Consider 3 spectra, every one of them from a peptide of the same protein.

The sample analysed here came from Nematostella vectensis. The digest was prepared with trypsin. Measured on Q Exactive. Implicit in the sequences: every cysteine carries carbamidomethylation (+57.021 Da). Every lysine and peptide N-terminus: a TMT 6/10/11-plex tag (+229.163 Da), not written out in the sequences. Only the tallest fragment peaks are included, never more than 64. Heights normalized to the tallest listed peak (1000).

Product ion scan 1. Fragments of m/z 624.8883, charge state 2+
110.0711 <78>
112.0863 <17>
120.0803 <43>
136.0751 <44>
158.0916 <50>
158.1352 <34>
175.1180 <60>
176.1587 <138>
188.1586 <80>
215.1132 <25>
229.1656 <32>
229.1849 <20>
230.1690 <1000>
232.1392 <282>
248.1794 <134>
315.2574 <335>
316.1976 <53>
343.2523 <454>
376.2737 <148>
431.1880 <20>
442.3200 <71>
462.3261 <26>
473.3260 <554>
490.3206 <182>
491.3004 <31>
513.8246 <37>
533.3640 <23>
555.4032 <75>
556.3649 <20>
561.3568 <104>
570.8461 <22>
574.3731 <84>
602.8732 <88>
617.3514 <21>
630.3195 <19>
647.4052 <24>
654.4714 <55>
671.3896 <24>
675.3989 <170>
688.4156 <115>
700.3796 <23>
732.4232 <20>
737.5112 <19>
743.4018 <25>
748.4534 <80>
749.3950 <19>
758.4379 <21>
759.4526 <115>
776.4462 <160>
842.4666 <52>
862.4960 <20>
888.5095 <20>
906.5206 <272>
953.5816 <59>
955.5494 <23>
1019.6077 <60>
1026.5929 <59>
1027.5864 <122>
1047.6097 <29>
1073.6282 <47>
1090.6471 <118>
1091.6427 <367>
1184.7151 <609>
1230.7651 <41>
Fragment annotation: [(376.2737, "y1"), (473.3260, "y2"), (574.3731, "y3"), (688.4156, "y4"), (759.4526, "y5"), (906.5206, "y6"), (343.2523, "b1"), (490.3206, "b2"), (561.3568, "b3"), (675.3989, "b4"), (776.4462, "b5"), (556.3649, "y3-H2O"), (671.3896, "y4-NH3"), (888.5095, "y6-H2O"), (758.4379, "b5-H2O"), (315.2574, "a1"), (462.3261, "a2"), (533.3640, "a3"), (647.4052, "a4"), (748.4534, "a5"), (120.0803, "immonium F"), (230.1690, "whole tag")]
Possible peptides:
1. IFANTPK - 99%

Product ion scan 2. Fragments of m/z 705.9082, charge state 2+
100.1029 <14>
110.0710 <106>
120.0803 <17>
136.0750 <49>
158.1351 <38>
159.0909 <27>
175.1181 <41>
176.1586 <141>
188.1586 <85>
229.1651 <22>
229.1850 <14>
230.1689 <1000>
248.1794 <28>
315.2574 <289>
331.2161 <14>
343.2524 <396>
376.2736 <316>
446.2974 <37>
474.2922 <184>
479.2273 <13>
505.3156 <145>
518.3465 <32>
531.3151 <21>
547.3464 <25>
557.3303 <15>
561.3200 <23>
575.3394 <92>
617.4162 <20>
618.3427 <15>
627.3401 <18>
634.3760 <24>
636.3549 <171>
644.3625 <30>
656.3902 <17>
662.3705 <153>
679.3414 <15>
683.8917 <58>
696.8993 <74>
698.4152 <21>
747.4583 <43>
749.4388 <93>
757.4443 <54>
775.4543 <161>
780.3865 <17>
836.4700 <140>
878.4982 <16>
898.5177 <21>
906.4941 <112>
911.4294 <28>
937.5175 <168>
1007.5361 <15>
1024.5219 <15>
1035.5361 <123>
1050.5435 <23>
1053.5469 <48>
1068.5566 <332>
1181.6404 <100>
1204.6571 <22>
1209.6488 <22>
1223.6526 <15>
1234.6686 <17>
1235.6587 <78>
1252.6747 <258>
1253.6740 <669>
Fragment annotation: [(376.2736, "y1"), (505.3156, "y2"), (636.3549, "y3"), (749.4388, "y4"), (836.4700, "y5"), (937.5175, "y6"), (1068.5566, "y7"), (343.2524, "b1"), (474.2922, "b2"), (575.3394, "b3"), (662.3705, "b4"), (775.4543, "b5"), (906.4941, "b6"), (1035.5361, "b7"), (618.3427, "y3-H2O"), (1050.5435, "y7-H2O"), (557.3303, "b3-H2O"), (644.3625, "b4-H2O"), (757.4443, "b5-H2O"), (315.2574, "a1"), (446.2974, "a2"), (547.3464, "a3"), (634.3760, "a4"), (747.4583, "a5"), (878.4982, "a6"), (1007.5361, "a7"), (696.8993, "prec-H2O++"), (230.1689, "whole tag")]
Possible peptides:
1. IMTSLMEK - 99%

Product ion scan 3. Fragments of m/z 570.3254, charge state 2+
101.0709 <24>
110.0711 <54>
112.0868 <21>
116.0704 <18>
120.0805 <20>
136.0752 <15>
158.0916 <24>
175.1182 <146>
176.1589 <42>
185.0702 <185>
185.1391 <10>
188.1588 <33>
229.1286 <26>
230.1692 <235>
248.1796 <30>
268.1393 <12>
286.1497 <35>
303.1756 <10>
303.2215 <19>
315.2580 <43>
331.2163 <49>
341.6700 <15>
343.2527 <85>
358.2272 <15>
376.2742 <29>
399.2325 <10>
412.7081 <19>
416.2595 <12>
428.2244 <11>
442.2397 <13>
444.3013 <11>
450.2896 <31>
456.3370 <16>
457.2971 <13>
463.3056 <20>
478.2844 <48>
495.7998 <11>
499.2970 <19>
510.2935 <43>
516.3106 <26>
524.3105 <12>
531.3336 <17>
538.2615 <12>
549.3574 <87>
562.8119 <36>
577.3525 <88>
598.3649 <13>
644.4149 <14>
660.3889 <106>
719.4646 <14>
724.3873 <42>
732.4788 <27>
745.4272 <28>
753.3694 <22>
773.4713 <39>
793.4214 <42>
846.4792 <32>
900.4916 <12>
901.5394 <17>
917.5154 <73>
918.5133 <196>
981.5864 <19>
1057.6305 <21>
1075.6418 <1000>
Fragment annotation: [(175.1182, "y1"), (303.1756, "y2"), (416.2595, "y3"), (331.2163, "b1"), (478.2844, "b2"), (577.3525, "b3"), (724.3873, "b4"), (158.0916, "y1-NH3"), (286.1497, "y2-NH3"), (399.2325, "y3-NH3"), (499.2970, "y4-CH4SO"), (598.3649, "y5-CH4SO"), (745.4272, "y6-CH4SO"), (660.3889, "b4-CH4SO"), (773.4713, "b5-CH4SO"), (303.2215, "a1"), (450.2896, "a2"), (549.3574, "a3"), (101.0709, "immonium Q"), (112.0868, "immonium R-NH3"), (120.0805, "immonium F"), (230.1692, "whole tag")]
Possible peptides:
1. TFVM[Oxidation]IQR - 99%

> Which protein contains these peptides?
Endothelin-converting enzyme 1 (NEMVEDRAFT_v1g172129, A7SMH5).

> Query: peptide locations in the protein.
TFVMIQR (119-125), IMTSLMEK (180-187), IFANTPK (281-287).

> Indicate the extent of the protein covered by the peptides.
A total of 22 of 672 residues (3%).